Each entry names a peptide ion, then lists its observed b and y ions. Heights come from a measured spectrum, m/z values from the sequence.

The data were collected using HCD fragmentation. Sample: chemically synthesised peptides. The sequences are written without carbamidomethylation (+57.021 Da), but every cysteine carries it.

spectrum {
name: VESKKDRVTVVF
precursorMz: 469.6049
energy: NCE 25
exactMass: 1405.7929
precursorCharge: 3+
m/z & Abund & Ion \\
166.09 & 939 & y1 \\
229.12 & 60 & b2 \\
265.15 & 80 & y2 \\
522.30 & 70 & b9²⁺ \\
571.83 & 779 & b10²⁺ \\
572.34 & 430 & b5 \\
589.85 & 30 & y10²⁺ \\
621.36 & 999 & b11²⁺ \\
654.37 & 20 & y11²⁺ \\
1142.65 & 10 & b10 \\
}

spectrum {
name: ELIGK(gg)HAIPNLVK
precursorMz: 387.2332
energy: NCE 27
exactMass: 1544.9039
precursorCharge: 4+
m/z & Abund & Ion \\
147.11 & 999 & y1 \\
180.14 & 160 & y3²⁺ \\
243.13 & 170 & b2 \\
246.18 & 819 & y2 \\
285.68 & 280 & y5²⁺ \\
359.27 & 470 & y3 \\
378.56 & 40 & y9³⁺ \\
413.24 & 60 & b4 \\
435.27 & 60 & y11³⁺ \\
446.27 & 70 & y8²⁺ \\
473.31 & 210 & y4 \\
567.34 & 210 & y9²⁺ \\
570.36 & 609 & y5 \\
595.85 & 120 & y10²⁺ \\
754.48 & 50 & y7 \\
891.54 & 50 & y8 \\
976.56 & 50 & b8 \\
}

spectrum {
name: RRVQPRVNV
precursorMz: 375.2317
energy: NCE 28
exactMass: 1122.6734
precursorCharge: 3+
m/z & Abund & Ion \\
118.09 & 444 & y1 \\
157.11 & 222 & b2²⁺ \\
232.13 & 111 & y2 \\
270.67 & 481 & b4²⁺ \\
292.68 & 37 & y5²⁺ \\
319.20 & 37 & b5²⁺ \\
331.20 & 185 & y3 \\
397.25 & 185 & b6²⁺ \\
412.28 & 518 & b3 \\
446.78 & 370 & b7²⁺ \\
484.29 & 185 & y8²⁺ \\
503.80 & 74 & b8²⁺ \\
584.35 & 999 & y5 \\
712.41 & 185 & y6 \\
811.48 & 259 & y7 \\
}

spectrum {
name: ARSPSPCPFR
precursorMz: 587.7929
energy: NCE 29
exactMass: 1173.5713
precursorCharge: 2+
m/z & Abund & Ion \\
175.12 & 977 & y1 \\
228.15 & 434 & b2 \\
315.18 & 434 & b3 \\
322.19 & 174 & y2 \\
419.24 & 109 & y3 \\
430.71 & 119 & y7²⁺ \\
474.22 & 326 & y8²⁺ \\
499.26 & 119 & b5 \\
676.32 & 163 & y5 \\
756.35 & 619 & b7 \\
860.41 & 999 & y7 \\
947.44 & 923 & y8 \\
1000.47 & 434 & b9 \\
}

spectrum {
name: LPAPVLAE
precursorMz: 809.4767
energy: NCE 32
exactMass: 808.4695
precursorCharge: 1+
m/z & Abund & Ion \\
148.06 & 60 & y1 \\
211.14 & 310 & b2 \\
282.18 & 270 & b3 \\
332.18 & 160 & y3 \\
379.23 & 130 & b4 \\
478.30 & 999 & b5 \\
528.30 & 909 & y5 \\
591.39 & 340 & b6 \\
662.42 & 120 & b7 \\
696.39 & 230 & y7 \\
}

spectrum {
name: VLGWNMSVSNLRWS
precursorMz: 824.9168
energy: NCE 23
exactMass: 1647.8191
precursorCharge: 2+
m/z & Abund & Ion \\
213.16 & 410 & b2 \\
270.18 & 170 & b3 \\
292.13 & 290 & y2 \\
448.23 & 420 & y3 \\
456.26 & 300 & b4 \\
561.31 & 190 & y4 \\
570.30 & 210 & b5 \\
675.36 & 190 & y5 \\
679.36 & 290 & b12²⁺ \\
690.33 & 240 & y11²⁺ \\
701.34 & 240 & b6 \\
718.84 & 410 & y12²⁺ \\
762.39 & 999 & y6 \\
772.40 & 500 & b13²⁺ \\
775.38 & 220 & y13²⁺ \\
788.38 & 150 & b7 \\
861.46 & 270 & y7 \\
887.44 & 160 & b8 \\
948.49 & 829 & y8 \\
1079.53 & 480 & y9 \\
1088.52 & 110 & b10 \\
1193.57 & 679 & y10 \\
1201.60 & 140 & b11 \\
1357.70 & 190 & b12 \\
1436.67 & 430 & y12 \\
}

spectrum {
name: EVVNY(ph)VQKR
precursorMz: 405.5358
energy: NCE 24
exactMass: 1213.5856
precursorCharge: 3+
m/z & Abund & Ion \\
175.12 & 50 & y1 \\
229.12 & 20 & b2 \\
265.67 & 20 & y4²⁺ \\
303.21 & 20 & y2 \\
387.19 & 210 & y5²⁺ \\
431.27 & 50 & y3 \\
444.21 & 999 & y6²⁺ \\
493.74 & 889 & y7²⁺ \\
530.34 & 60 & y4 \\
543.28 & 30 & y8²⁺ \\
773.37 & 50 & y5 \\
887.41 & 30 & y6 \\
}

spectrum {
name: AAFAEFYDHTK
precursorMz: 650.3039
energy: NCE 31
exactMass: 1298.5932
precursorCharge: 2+
m/z & Abund & Ion \\
143.08 & 250 & b2 \\
147.11 & 50 & y1 \\
248.16 & 130 & y2 \\
290.15 & 799 & b3 \\
332.16 & 60 & y5²⁺ \\
361.19 & 220 & b4 \\
385.22 & 360 & y3 \\
490.23 & 90 & b5 \\
500.25 & 210 & y4 \\
505.73 & 200 & y8²⁺ \\
579.27 & 360 & y9²⁺ \\
614.79 & 140 & y10²⁺ \\
663.31 & 460 & y5 \\
810.38 & 759 & y6 \\
939.42 & 799 & y7 \\
1010.46 & 999 & y8 \\
1157.53 & 300 & y9 \\
}

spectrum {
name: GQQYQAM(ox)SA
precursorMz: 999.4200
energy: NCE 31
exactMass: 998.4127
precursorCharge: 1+
m/z & Abund & Ion \\
186.09 & 370 & b2 \\
314.15 & 999 & b3 \\
324.12 & 250 & y3 \\
395.16 & 260 & y4 \\
477.21 & 470 & b4 \\
523.22 & 240 & y5 \\
605.27 & 180 & b5 \\
676.30 & 230 & b6 \\
}

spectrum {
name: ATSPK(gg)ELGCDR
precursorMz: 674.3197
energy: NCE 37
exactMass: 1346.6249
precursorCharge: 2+
m/z & Abund & Ion \\
173.09 & 60 & b2 \\
175.12 & 190 & y1 \\
290.15 & 30 & y2 \\
450.18 & 50 & y3 \\
496.23 & 70 & y7²⁺ \\
507.20 & 360 & y4 \\
544.76 & 999 & y8²⁺ \\
588.28 & 70 & y9²⁺ \\
620.28 & 400 & y5 \\
749.32 & 669 & y6 \\
991.46 & 330 & y7 \\
1088.52 & 430 & y8 \\
1175.55 & 140 & y9 \\
}

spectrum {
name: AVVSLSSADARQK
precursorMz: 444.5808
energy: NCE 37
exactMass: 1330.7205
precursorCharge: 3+
m/z & Abund & Ion \\
147.11 & 80 & y1 \\
171.11 & 609 & b2 \\
251.66 & 60 & y4²⁺ \\
270.18 & 30 & b3 \\
275.17 & 30 & y2 \\
309.17 & 20 & y5²⁺ \\
344.69 & 70 & y6²⁺ \\
388.21 & 150 & y7²⁺ \\
431.27 & 70 & y3 \\
431.72 & 280 & y8²⁺ \\
488.26 & 80 & y9²⁺ \\
502.31 & 909 & y4 \\
531.78 & 130 & y10²⁺ \\
581.31 & 30 & y11²⁺ \\
617.34 & 340 & y5 \\
688.37 & 270 & y6 \\
775.41 & 480 & y7 \\
862.44 & 999 & y8 \\
975.52 & 130 & y9 \\
1062.55 & 130 & y10 \\
}

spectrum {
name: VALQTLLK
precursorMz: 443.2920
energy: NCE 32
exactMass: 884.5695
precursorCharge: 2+
m/z & Abund & Ion \\
147.11 & 170 & y1 \\
171.11 & 599 & b2 \\
260.20 & 200 & y2 \\
284.20 & 30 & b3 \\
358.24 & 50 & y6²⁺ \\
373.28 & 150 & y3 \\
412.26 & 20 & b4 \\
474.33 & 400 & y4 \\
602.39 & 370 & y5 \\
715.47 & 999 & y6 \\
786.51 & 849 & y7 \\
}

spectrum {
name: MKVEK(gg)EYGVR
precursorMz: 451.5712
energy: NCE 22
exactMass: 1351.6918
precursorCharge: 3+
m/z & Abund & Ion \\
175.12 & 80 & y1 \\
247.64 & 110 & y4²⁺ \\
260.14 & 190 & b2 \\
274.19 & 80 & y2 \\
312.16 & 20 & y5²⁺ \\
331.21 & 909 & y3 \\
359.21 & 120 & b3 \\
365.70 & 250 & b5²⁺ \\
430.22 & 310 & b6²⁺ \\
433.23 & 500 & y6²⁺ \\
488.25 & 210 & b4 \\
494.27 & 959 & y4 \\
497.75 & 420 & y7²⁺ \\
511.75 & 230 & b7²⁺ \\
540.26 & 30 & b8²⁺ \\
547.29 & 569 & y8²⁺ \\
611.33 & 999 & y9²⁺ \\
623.31 & 450 & y5 \\
730.39 & 70 & b5 \\
859.43 & 140 & b6 \\
865.45 & 40 & y6 \\
994.50 & 20 & y7 \\
}

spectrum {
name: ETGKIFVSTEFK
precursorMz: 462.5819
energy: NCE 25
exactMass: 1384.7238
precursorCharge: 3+
m/z & Abund & Ion \\
147.11 & 30 & y1 \\
231.10 & 30 & b2 \\
262.64 & 20 & y4²⁺ \\
294.18 & 180 & y2 \\
306.16 & 70 & y5²⁺ \\
355.69 & 30 & y6²⁺ \\
423.22 & 80 & y3 \\
524.27 & 200 & y4 \\
549.81 & 10 & y9²⁺ \\
578.32 & 100 & y10²⁺ \\
611.30 & 999 & y5 \\
628.85 & 50 & y11²⁺ \\
676.37 & 40 & b6 \\
710.37 & 240 & y6 \\
857.44 & 50 & y7 \\
970.52 & 30 & y8 \\
}